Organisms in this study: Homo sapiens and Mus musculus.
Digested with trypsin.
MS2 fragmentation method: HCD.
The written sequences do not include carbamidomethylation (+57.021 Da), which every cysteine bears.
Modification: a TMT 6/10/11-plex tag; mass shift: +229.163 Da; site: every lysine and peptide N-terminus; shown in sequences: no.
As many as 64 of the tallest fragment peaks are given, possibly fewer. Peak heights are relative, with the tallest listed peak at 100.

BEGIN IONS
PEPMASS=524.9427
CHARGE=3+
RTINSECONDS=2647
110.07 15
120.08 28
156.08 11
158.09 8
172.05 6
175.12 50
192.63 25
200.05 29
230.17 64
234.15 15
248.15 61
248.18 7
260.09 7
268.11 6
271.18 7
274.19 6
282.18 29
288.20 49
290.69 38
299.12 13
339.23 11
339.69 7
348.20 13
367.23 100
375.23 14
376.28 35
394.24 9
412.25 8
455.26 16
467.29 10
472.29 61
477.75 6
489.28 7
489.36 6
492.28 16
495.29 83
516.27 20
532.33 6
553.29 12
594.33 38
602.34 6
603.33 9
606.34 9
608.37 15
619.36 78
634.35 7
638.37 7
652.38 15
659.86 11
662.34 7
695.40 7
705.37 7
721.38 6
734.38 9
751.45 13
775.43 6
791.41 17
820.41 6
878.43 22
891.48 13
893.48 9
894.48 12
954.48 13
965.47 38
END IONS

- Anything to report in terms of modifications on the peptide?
  The answer is no.

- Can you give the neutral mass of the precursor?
  A neutral mass of 1571.806 Da follows from (m/z − 1.00728) × 3.

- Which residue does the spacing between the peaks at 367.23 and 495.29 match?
  Gap: 128.06 | Match: glutamine (Q) | Residue mass: 128.06

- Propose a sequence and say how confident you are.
  HQISSGDFPSLR, probability 90%

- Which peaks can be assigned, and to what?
  175.12 y1, 288.20 y2, 375.23 y3, 472.29 y4, 619.36 y5, 734.38 y6, 791.41 y7, 878.43 y8, 965.47 y9, 367.23 b1, 495.29 b2, 248.15 b2++, 608.37 b3, 695.40 b4, 348.20 b4++, 954.48 b7, 477.75 b7++, 158.09 y1-NH3, 271.18 y2-NH3, 455.26 y4-NH3, 339.69 b4-NH3++, 339.23 a1, 467.29 a2, 260.09 internal SGD, 110.07 imm. H, 120.08 imm. F, 230.17 whole tag

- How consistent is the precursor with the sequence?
  The theoretical m/z is 524.9492, which gives an error of -12.5 ppm.

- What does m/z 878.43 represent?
  m/z 878.43 is due to y8, that is, the last 8 residues (SGDFPSLR), charge 1+.